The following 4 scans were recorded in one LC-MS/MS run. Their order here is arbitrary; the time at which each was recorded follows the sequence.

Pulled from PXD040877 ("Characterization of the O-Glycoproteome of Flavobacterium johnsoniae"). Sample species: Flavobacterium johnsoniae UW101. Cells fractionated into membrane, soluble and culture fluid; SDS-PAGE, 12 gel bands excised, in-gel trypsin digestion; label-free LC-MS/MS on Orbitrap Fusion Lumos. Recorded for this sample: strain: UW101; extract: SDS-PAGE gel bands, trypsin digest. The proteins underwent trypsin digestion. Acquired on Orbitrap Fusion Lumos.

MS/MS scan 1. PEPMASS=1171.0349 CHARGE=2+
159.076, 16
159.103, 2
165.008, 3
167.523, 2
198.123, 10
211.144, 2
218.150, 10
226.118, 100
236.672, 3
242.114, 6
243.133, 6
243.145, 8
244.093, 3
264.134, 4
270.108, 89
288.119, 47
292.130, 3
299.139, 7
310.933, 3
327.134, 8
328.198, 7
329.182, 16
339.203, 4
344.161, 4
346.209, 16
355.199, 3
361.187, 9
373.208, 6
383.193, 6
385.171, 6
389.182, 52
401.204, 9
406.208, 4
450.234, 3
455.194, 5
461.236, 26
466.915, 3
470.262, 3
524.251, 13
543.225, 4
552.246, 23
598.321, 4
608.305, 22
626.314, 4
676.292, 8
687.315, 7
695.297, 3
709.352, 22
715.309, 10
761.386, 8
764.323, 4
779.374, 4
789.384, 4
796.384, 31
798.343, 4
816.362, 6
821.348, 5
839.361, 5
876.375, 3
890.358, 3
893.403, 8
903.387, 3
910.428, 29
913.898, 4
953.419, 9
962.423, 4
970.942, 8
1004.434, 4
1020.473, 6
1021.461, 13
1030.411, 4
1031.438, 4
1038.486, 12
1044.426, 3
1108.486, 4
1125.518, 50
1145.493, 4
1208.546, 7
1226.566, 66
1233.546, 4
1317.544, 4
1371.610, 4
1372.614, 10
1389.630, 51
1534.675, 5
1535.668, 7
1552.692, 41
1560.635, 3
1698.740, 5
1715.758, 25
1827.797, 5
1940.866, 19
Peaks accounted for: 218.150 is y2 +AK; 346.209 is y3 +Q; 461.236 is y4 +D; 608.305 is y5 +F; 709.352 is y6 +T; 796.384 is y7 +S; 910.428 is y8 +N; 1038.486 is y9 +Q; 1125.518 is y10 +S; 1226.566 is y11 +T; 1389.630 is y12 +Y; 1552.692 is y13 +Y; 1715.758 is y14 +Y; 1940.866 is y16 +PQ; 970.942 is y16++; 159.076 is b2 +GT; 288.119 is b3 +E; 401.204 is b4 +L; 626.314 is b6 +PQ; 789.384 is b7 +Y; 328.198 is y3-H2O; 329.182 is y3-NH3; 893.403 is y8-NH3; 1020.473 is y9-H2O; 1021.461 is y9-NH3; 1108.486 is y10-NH3; 1208.546 is y11-H2O; 1371.610 is y12-H2O; 1372.614 is y12-NH3; 1534.675 is y13-H2O; 1535.668 is y13-NH3; 1698.740 is y14-NH3; 913.898 is y15-NH3++; 962.423 is y16-NH3++; 270.108 is b3-H2O; 383.193 is b4-H2O; 373.208 is a4; 598.321 is a6; 761.386 is a7; 198.123 is int. PQ-CO; 211.144 is int. LP; 226.118 is int. PQ; 243.133 is int. EL; 244.093 is int. DQ; 264.134 is int. QY-CO; 292.130 is int. QY; 299.139 is int. YY-CO; 327.134 is int. YY; 339.203 is int. LPQ; 389.182 is int. PQY; 455.194 is int. QYY; 552.246 is int. PQYY; 715.309 is int. PQYYY; 816.362 is int. PQYYYT
Peptide: GTELPQYYYTSQNSTFDQAK
Confidence: 0.99
Also possible: nothing close
RT (min): 34.6

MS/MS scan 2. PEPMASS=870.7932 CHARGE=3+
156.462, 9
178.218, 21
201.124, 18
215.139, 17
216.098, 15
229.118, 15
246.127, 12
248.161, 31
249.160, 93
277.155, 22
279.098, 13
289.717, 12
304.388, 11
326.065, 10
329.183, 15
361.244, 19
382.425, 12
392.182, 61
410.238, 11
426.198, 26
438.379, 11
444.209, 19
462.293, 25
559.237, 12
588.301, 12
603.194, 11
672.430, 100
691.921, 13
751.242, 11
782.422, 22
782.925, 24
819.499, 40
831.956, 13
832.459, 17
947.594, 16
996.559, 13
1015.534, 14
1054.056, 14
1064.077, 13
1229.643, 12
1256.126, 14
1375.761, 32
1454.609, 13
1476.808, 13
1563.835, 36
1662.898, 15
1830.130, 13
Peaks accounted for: 248.161 is y2 +TK; 361.244 is y3 +L; 462.293 is y4 +T; 672.430 is y6 +PI; 819.499 is y7 +F; 947.594 is y8 +K; 1375.761 is y12; 1476.808 is y13 +T; 1563.835 is y14 +S; 782.422 is y14++; 1662.898 is y15 +V; 831.956 is y15++; 277.155 is b2 +LY; 392.182 is b3 +D; 249.160 is a2; 201.124 is int. DL-CO; 215.139 is int. TL; 216.098 is int. NT; 229.118 is int. DL; 279.098 is int. YD; 329.183 is int. NTL; 444.209 is int. LDNT; 782.925 is y14++ iso1; 832.459 is y15++ iso1
Peptide: LYDLDNTLVSTGDQQKFPITLTK
Confidence: 0.99
Also possible: nothing close
RT (min): 40.9

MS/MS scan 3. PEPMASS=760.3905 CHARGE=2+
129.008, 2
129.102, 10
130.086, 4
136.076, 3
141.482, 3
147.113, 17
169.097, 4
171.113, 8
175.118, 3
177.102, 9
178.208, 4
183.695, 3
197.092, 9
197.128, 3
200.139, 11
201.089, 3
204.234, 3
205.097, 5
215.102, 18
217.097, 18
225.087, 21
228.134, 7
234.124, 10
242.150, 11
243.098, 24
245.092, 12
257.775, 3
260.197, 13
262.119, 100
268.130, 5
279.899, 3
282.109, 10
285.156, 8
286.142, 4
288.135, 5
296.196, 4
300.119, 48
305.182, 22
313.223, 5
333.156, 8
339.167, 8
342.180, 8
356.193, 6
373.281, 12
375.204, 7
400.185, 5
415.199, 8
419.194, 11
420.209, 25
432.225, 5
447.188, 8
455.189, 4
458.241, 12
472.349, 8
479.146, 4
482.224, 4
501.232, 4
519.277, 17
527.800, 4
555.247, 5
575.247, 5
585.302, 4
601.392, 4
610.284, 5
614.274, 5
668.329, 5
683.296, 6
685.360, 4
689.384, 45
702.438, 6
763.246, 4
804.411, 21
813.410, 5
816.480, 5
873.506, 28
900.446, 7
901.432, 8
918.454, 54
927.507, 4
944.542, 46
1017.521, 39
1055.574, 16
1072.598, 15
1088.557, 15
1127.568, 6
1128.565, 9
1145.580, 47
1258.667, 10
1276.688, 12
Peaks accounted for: 147.113 is y1 +K; 305.182 is y3 +GT; 420.209 is y4 +D; 519.277 is y5 +V; 689.384 is y7 +GI; 804.411 is y8 +N[+0.9840]; 918.454 is y9 +N; 1017.521 is y10 +V; 1088.557 is y11 +A; 1145.580 is y12 +G; 1258.667 is y13 +I; 262.119 is b2 +FN; 375.204 is b3 +I; 432.225 is b4 +G; 129.102 is y1-H2O; 130.086 is y1-NH3; 900.446 is y9-H2O; 901.432 is y9-NH3; 1127.568 is y12-H2O; 245.092 is b2-NH3; 415.199 is b4-NH3; 585.302 is b6-NH3; 234.124 is a2; 171.113 is int. IG; 200.139 is int. NI-CO; 215.102 is int. VD; 228.134 is int. NI; 242.150 is int. IGA; 285.156 is int. NIG; 286.142 is int. N[+0.9840]GI; 342.180 is int. GAVN; 356.193 is int. NIGA; 400.185 is int. AVNN[+0.9840]
Peptide: FNIGAVNN[+0.9840]GIVDGTK
Confidence: 0.99
Also possible: nothing close
RT (min): 36.6

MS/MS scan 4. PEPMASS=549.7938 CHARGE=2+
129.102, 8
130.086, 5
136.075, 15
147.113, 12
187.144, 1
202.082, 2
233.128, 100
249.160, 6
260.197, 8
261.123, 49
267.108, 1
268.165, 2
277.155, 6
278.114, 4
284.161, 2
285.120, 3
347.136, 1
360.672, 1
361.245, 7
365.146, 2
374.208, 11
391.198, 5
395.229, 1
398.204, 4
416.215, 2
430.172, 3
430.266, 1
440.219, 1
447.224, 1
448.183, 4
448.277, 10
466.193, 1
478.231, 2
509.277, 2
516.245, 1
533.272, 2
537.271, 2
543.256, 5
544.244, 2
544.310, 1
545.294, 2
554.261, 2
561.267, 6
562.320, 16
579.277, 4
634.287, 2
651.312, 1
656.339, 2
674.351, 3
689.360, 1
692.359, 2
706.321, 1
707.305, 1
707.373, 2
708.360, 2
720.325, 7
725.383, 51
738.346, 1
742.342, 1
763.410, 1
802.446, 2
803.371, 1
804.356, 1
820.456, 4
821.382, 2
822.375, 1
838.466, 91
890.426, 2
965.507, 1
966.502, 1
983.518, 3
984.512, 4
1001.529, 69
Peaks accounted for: 147.113 is y1 +K; 260.197 is y2 +L; 361.245 is y3 +T; 448.277 is y4 +S; 562.320 is y5 +N; 725.383 is y6 +Y; 838.466 is y7 +L; 1001.529 is y8 +Y; 261.123 is b2 +PY; 374.208 is b3 +L; 537.271 is b4 +Y; 651.312 is b5 +N; 738.346 is b6 +S; 129.102 is y1-H2O; 130.086 is y1-NH3; 430.266 is y4-H2O; 544.310 is y5-H2O; 545.294 is y5-NH3; 707.373 is y6-H2O; 708.360 is y6-NH3; 820.456 is y7-H2O; 983.518 is y8-H2O; 984.512 is y8-NH3; 634.287 is b5-NH3; 821.382 is b7-H2O; 233.128 is a2; 509.277 is a4; 202.082 is int. NS; 249.160 is int. YL-CO; 277.155 is int. YL; 278.114 is int. YN; 347.136 is int. YNS-H2O; 365.146 is int. YNS; 391.198 is int. LYN; 416.215 is int. NSTL; 440.219 is int. YLY; 466.193 is int. YNST; 478.231 is int. LYNS; 554.261 is int. YLYN; 136.075 is Y immonium
Peptide: PYLYNSTLK
Confidence: 0.99
Also possible: nothing close
RT (min): 31.4